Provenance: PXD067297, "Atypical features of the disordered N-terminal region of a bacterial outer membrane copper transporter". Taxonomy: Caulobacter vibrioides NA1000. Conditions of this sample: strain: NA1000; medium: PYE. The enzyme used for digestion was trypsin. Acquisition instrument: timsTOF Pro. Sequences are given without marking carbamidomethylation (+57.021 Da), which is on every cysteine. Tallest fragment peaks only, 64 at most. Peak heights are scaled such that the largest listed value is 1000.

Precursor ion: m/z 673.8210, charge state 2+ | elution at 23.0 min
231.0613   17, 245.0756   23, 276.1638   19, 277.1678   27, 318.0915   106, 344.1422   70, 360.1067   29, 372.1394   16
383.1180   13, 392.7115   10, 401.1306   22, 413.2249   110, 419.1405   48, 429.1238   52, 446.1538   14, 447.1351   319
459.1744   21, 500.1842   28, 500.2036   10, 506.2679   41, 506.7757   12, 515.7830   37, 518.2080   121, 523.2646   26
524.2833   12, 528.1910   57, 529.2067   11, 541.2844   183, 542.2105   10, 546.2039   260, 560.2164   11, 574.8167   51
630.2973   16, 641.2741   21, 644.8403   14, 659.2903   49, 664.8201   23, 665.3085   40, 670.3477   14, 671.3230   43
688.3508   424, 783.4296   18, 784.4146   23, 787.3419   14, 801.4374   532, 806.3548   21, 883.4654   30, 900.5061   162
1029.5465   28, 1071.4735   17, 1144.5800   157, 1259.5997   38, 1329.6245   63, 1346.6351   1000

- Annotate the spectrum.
  y2 +TR at 276.1638; y3 +H at 413.2249; y4 +Q at 541.2844; y5 +F at 688.3508; y6 +I at 801.4374; y7 +V at 900.5061; y8 +E at 1029.5465; y9 +D at 1144.5800; y10 +D at 1259.5997; y10 2+ at 630.2973; b3 +SDD at 318.0915; b4 +E at 447.1351; b5 +V at 546.2039; b6 +I at 659.2903; b7 +F at 806.3548; b9 +QH at 1071.4735; y5-H2O at 670.3477; y5-NH3 at 671.3230; y6-H2O at 783.4296; y6-NH3 at 784.4146; y6-NH3 2+ at 392.7115; y8-H2O 2+ at 506.2679; b4-H2O at 429.1238; b5-H2O at 528.1910; b6-H2O at 641.2741; a4 at 419.1405; a5 at 518.2080; precursor-H2O 2+ at 664.8201; precursor-NH3 2+ at 665.3085; precursor at 1346.6351; int DD at 231.0613; int DE at 245.0756; int DEV at 344.1422; int DDEV at 459.1744

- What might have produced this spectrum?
  SDDEVIFQHTR
Est. probability: 99%
Alternatives: none

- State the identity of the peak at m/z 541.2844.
  That's y4 at m/z 541.2844, in other words the last 4 residues (QHTR), charge 1+.